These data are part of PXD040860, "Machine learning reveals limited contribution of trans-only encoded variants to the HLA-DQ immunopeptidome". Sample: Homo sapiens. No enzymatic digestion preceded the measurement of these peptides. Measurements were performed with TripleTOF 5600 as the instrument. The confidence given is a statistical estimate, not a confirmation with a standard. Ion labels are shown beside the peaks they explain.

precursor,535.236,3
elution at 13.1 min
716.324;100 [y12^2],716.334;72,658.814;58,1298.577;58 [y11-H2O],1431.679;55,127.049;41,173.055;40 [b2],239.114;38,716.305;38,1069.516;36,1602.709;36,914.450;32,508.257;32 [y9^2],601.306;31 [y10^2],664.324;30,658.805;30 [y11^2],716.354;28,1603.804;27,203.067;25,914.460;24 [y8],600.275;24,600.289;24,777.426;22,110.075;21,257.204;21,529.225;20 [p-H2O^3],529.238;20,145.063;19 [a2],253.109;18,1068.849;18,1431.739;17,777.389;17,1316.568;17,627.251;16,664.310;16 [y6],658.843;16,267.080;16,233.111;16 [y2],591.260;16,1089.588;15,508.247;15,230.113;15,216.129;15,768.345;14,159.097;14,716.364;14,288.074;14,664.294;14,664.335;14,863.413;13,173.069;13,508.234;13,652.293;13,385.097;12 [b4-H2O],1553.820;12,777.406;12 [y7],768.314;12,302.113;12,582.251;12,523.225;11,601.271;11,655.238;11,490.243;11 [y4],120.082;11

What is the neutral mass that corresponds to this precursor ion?
1602.686 Da, calculated as (m/z − 1.00728) × 3.

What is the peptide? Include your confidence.
GDDDWTHLSSKEVD
How sure: secure

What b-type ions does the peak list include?
b2.

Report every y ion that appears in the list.
y2, y4, y6, y7, y8, y9, y10, y11 and y12.

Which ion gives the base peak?
It is y12^2 at m/z 716.324: the last 12 residues (DDWTHLSSKEVD), charge 2+.

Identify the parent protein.
Sequestosome-1 (SQSTM1, Q13501), residues 334 to 347.